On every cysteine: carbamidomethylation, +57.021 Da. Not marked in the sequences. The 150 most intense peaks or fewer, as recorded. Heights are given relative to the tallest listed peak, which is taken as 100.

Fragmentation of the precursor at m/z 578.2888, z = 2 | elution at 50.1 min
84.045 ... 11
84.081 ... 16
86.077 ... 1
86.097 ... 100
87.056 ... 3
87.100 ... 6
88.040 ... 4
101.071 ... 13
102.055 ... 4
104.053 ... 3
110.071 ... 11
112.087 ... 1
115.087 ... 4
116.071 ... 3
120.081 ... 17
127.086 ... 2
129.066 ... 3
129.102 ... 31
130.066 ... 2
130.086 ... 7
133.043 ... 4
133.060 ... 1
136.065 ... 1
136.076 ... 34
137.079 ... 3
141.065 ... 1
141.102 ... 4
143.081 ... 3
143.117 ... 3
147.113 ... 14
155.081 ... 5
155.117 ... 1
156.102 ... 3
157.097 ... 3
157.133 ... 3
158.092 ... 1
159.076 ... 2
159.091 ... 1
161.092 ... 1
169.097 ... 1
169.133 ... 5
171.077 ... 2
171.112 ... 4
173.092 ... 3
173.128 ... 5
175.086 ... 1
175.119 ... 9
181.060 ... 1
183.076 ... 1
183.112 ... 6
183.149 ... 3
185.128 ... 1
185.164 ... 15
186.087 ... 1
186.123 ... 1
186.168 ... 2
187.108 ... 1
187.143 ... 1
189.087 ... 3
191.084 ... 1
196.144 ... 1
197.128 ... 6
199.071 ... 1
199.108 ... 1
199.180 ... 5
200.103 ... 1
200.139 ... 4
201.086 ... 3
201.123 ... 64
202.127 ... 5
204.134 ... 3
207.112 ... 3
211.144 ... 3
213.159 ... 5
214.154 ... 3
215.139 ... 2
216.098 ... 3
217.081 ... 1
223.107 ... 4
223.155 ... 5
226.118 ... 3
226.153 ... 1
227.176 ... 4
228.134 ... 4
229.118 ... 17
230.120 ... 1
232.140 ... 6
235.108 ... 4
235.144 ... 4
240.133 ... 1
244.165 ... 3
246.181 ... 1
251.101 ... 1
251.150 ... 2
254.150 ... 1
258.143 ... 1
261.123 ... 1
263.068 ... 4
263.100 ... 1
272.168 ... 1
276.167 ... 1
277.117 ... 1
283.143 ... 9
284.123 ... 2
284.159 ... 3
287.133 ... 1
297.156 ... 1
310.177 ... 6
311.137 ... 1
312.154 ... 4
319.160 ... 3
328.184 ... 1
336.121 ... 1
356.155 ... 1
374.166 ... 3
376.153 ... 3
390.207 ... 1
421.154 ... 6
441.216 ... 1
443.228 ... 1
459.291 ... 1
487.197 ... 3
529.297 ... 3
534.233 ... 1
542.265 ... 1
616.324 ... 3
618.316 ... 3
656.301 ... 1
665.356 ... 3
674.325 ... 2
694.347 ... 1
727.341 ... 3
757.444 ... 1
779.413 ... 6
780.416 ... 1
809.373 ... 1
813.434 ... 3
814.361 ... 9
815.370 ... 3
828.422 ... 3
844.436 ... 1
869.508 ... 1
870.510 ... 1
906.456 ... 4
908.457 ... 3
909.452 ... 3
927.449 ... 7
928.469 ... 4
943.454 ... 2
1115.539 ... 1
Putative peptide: DILSANTMYK (99%)
Monoisotopic mass: 1154.5642 Da | Mass error: -1.0 ppm | Intensity explained: 50% | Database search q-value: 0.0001 | Source protein: Uncharacterized protein (PANT1444_LOCUS8815, A0A7S0EL18) | Taxon: Phaeocystis antarctica | Residues the ladder does not order: D1-I2
Peak labels:
m/z 147.113: y1
m/z 310.177: y2
m/z 441.216: y3
m/z 542.265: y4
m/z 656.301: y5
m/z 727.341: y6
m/z 814.361: y7
m/z 927.449: y8
m/z 229.118: b2
m/z 129.102: y1-H2O
m/z 130.086: y1-NH3
m/z 88.040: a1
m/z 201.123: a2
m/z 141.065: internal SA-H2O
m/z 158.092: internal AN-CO
m/z 159.076: internal SA
m/z 186.087: internal AN
m/z 199.180: internal IL-CO
m/z 216.098: internal NT
m/z 227.176: internal IL
m/z 287.133: internal ANT
m/z 374.166: internal SANT
m/z 84.081: imm(K-NH3)
m/z 86.097: imm(L/I)
m/z 87.056: imm(N)
m/z 104.053: imm(M)
m/z 136.076: imm(Y)
m/z 87.100: imm(L/I) isotope
m/z 137.079: imm(Y) isotope
m/z 202.127: a2 isotope
m/z 230.120: b2 isotope
m/z 815.370: y7 isotope

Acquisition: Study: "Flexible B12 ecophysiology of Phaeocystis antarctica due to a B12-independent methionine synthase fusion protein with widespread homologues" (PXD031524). Organism(s): Phaeocystis antarctica. The peptides come from proteins digested with trypsin. The data come from Q Exactive.